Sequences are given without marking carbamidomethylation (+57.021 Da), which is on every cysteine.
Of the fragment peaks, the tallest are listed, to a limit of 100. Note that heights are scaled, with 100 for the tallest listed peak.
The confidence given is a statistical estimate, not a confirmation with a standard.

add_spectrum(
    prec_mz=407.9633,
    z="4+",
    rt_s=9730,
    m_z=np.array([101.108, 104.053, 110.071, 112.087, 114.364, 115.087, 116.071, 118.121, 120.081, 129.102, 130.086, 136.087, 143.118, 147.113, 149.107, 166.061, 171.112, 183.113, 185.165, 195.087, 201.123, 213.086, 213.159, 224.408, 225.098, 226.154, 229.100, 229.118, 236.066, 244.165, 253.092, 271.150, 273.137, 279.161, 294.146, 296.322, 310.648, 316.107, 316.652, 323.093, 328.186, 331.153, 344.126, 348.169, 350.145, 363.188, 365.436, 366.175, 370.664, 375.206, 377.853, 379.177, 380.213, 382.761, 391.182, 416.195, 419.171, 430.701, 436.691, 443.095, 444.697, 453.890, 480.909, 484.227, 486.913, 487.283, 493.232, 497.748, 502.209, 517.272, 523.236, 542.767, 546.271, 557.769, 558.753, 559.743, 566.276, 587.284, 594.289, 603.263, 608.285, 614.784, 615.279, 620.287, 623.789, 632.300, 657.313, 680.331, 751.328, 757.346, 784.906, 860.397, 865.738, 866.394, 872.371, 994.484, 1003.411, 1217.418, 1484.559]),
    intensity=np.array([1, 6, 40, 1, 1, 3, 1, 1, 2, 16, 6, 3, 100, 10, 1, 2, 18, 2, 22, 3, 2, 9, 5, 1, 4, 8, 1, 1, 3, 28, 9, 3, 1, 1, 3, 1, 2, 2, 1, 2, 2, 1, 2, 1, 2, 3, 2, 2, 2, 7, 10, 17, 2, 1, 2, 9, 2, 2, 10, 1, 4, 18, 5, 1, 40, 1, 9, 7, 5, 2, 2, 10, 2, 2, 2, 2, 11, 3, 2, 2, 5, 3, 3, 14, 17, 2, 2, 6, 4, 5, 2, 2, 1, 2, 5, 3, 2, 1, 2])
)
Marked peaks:
y1: 147.113
y2: 244.165
y3: 375.206
y5: 587.284
y5++: 294.146
y9: 994.484
y9++: 497.748
y10++: 566.276
y10+++: 377.853
y11++: 623.789
y11+++: 416.195
y12++: 680.331
y12+++: 453.890
y13+++: 486.913
y13++++: 365.436
b2: 171.112
y1-H2O: 129.102
y1-NH3: 130.086
y2-H2O: 226.154
y10-NH3++: 557.769
y11-H2O++: 614.784
y11-NH3++: 615.279
a2: 143.118
LV-CO internal: 185.165
HG internal: 195.087
LD-CO internal: 201.123
PD internal: 213.086
LV internal: 213.159
DH-CO internal: 225.098
MP internal: 229.100
LD internal: 229.118
DH internal: 253.092
GGR internal: 271.150
VLD internal: 328.186
PDM internal: 344.126
HPD internal: 350.145
LDH internal: 366.175
immonium K: 101.108
immonium M: 104.053
immonium H: 110.071
immonium R-NH3: 112.087
Ranked matches:
* GLVLDHGGRHPDMPK - confident
Modifications: none; Chemical formula: C70H113N23O20S; Matched intensity: 72%; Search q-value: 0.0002

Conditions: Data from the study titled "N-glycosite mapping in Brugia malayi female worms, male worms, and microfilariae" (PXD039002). Organism(s): Brugia malayi. Sample details: material: whole worms; time: adult male; treatment: PNGase F deglycosylation in 18O water; extract: total tryptic peptides (no enrichment). Proteolysis: trypsin. For these measurements the instrument was Q Exactive.